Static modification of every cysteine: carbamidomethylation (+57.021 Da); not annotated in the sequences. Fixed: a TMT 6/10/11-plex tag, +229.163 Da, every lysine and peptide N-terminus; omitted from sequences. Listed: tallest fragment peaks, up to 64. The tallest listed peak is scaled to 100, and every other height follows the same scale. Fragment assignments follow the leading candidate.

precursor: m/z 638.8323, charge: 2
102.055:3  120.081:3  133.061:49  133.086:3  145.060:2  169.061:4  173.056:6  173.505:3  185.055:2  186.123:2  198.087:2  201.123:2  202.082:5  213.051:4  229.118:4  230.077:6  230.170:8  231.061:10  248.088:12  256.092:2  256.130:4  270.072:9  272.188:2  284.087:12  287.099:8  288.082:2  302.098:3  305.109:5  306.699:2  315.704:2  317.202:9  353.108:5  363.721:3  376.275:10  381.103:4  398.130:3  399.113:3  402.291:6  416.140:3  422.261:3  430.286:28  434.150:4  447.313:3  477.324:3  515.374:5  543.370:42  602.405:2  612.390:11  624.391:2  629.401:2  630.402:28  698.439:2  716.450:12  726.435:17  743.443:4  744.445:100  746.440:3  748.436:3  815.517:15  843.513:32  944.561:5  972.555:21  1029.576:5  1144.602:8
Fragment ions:
y1 +N 133.061
y2 +D 248.088
y3 +G 305.109
y4 +E 434.150
b1 +S 317.202
b2 +L 430.286
b3 +L 543.370
b4 +S 630.402
b5 +N 744.445
b6 +V 843.513
b7 +E 972.555
b8 +G 1029.576
b9 +D 1144.602
y2-H2O 230.077
y2-NH3 231.061
y3-H2O 287.099
y3-NH3 288.082
y4-H2O 416.140
b4-H2O 612.390
b5-H2O 726.435
a2 402.291
a3 515.374
a4 602.405
a5 716.450
a6 815.517
a7 944.561
GD-CO internal 145.060
GD internal 173.056
LS internal 201.123
SN internal 202.082
VE internal 229.118
EGD-H2O internal 284.087
EGD internal 302.098
immonium E 102.055
whole tag 230.170
Interpretation: SLLSNVEGDN
Estimated confidence: 99%
Modified residues: only the fixed ones
Calculated monoisotopic mass: 1275.6510 Da
Intensity explained: 83%
Protein match: Carbonic anhydrase 1 (CA1, P00915)
Residues: 229-238
Taxon: Homo sapiens
Precursor neutral mass: 1275.650 Da
Cleavage: one end was not made by the enzyme

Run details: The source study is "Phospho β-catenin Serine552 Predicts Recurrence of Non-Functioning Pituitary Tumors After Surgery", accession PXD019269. Organism of origin: Homo sapiens. Conditions of this sample: material: pituitary tumour tissue; clinical group: non-functioning pituitary tumour; extract: TiO2 phosphopeptide enrichment; tmt channels: non-invasive/non-recurrent (126), invasive (127, 129), recurrent (130); fraction: bRPLC fraction 7. Proteins were proteolysed with trypsin. Mass spectrometer LTQ Orbitrap, fragmentation HCD.